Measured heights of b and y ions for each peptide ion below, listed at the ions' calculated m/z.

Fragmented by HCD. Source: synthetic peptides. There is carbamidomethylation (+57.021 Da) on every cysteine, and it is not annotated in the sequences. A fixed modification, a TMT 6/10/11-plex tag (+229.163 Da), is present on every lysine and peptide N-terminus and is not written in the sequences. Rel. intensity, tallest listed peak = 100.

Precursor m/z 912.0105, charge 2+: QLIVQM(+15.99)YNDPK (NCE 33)
358.229 15 b(1)
376.276 4 y(1)
471.313 20 b(2)
473.328 100 y(2)
584.397 19 b(3)
588.355 2 y(3)
683.465 12 b(4)
702.398 2 y(4)
811.524 8 b(5)
865.462 2 y(5)
1350.693 4 b(9)

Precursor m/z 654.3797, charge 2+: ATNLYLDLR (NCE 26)
175.119 6 y(1)
288.203 100 y(2)
301.207 4 b(1)
396.734 1 y(6)++
402.255 2 b(2)
516.298 3 b(3)
629.382 6 b(4)
792.461 6 y(6)
905.529 4 b(6)
1007.552 3 y(8)
1020.556 79 b(7)
1133.640 3 b(8)

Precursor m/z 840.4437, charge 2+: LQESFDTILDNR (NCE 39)
175.119 18 y(1)
289.162 100 y(2)
343.254 24 b(1)
404.189 4 y(3)
471.313 13 b(2)
517.273 3 y(4)
600.355 11 b(3)
630.357 1 y(5)
687.387 9 b(4)
731.405 16 y(6)
834.456 2 b(5)
846.432 1 y(7)
949.483 11 b(6)
1050.531 5 b(7)
1080.532 2 y(9)
1163.615 1 b(8)

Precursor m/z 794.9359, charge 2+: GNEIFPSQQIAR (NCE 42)
175.119 53 y(1)
246.156 11 y(2)
287.192 21 b(1)
359.240 7 y(3)
401.235 27 b(2)
487.299 6 y(4)
530.277 100 b(3)
615.357 22 y(5)
643.361 59 b(4)
702.389 4 y(6)
790.430 42 b(5)
799.442 20 y(7)
887.482 2 b(6)
946.510 12 y(8)
974.514 4 b(7)
1059.595 8 y(9)
1102.573 3 b(8)
1188.637 2 y(10)
1230.632 2 b(9)
1302.680 1 y(11)

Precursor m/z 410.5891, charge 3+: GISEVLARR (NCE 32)
175.119 40 y(1)
201.632 3 y(3)++
258.174 7 y(4)++
287.192 6 b(1)
307.708 45 y(5)++
331.220 3 y(2)
372.230 2 y(6)++
400.276 23 b(2)
402.257 16 y(3)
415.746 8 y(7)++
472.288 5 y(8)++
487.308 33 b(3)
515.341 19 y(4)
528.324 17 b(8)++
614.410 5 y(5)
616.350 100 b(4)
715.419 27 b(5)
743.452 1 y(6)
828.503 4 b(6)
830.484 4 y(7)
899.540 4 b(7)

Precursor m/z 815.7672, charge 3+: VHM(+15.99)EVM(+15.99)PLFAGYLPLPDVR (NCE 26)
175.119 9 y(1)
274.187 44 y(2)
307.170 5 b(3)++
329.239 4 b(1)
348.706 3 y(6)++
371.691 27 b(4)++
421.226 37 b(5)++
466.298 11 b(2)
486.267 13 y(4)
494.743 100 b(6)++
543.270 18 b(7)++
599.812 36 b(8)++
613.333 2 b(3)
673.346 14 b(9)++
696.404 71 y(6)
708.865 9 b(10)++
729.411 1 y(13)++
737.375 14 b(11)++
742.376 9 b(4)
809.488 24 y(7)
818.907 2 b(12)++
841.444 22 b(5)
972.551 13 y(8)
988.479 37 b(6)
990.502 7 y(17)++
1029.573 45 y(9)
1100.610 41 y(10)
1198.616 2 b(8)
1247.678 35 y(11)
1360.762 3 y(12)
1457.815 17 y(13)

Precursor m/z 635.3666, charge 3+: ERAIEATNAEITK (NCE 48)
258.161 39 b(2)++
293.679 15 b(3)++
350.221 10 b(4)++
359.213 15 b(1)
376.276 74 y(1)
414.742 63 b(5)++
450.261 18 b(6)++
477.323 100 y(2)
500.785 15 b(7)++
515.314 11 b(2)
557.806 44 b(8)++
586.351 5 b(3)
590.407 26 y(3)
593.325 7 b(9)++
657.846 4 b(10)++
719.450 8 y(4)
790.487 5 y(5)
828.478 18 b(5)
899.515 5 b(6)
1000.562 4 b(7)
1114.605 6 b(8)
1185.642 1 b(9)
1314.685 2 b(10)

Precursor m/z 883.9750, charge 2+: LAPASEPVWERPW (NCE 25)
302.150 13 y(2)
343.254 44 b(1)
414.291 100 b(2)
458.251 13 y(3)
582.381 6 b(4)
587.294 4 y(4)
669.413 2 b(5)
677.333 3 y(11)++
712.852 7 y(12)++
733.404 67 b(11)++
773.373 6 y(5)
781.930 4 b(12)++
798.456 34 b(6)
969.494 33 y(7)
994.577 9 b(8)
1098.537 4 y(8)
1180.656 3 b(9)
1185.569 6 y(9)
1309.699 10 b(10)
1353.659 80 y(11)
1424.696 32 y(12)

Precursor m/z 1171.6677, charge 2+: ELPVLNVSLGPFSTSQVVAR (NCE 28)
359.213 38 b(1)
444.293 12 y(4)
472.297 100 b(2)
668.418 25 b(4)
781.502 25 b(5)
895.545 25 b(6)
936.023 12 y(18)++
994.613 25 b(7)
1148.606 38 y(11)
1194.729 12 b(9)
1348.722 25 y(13)
1561.833 12 y(15)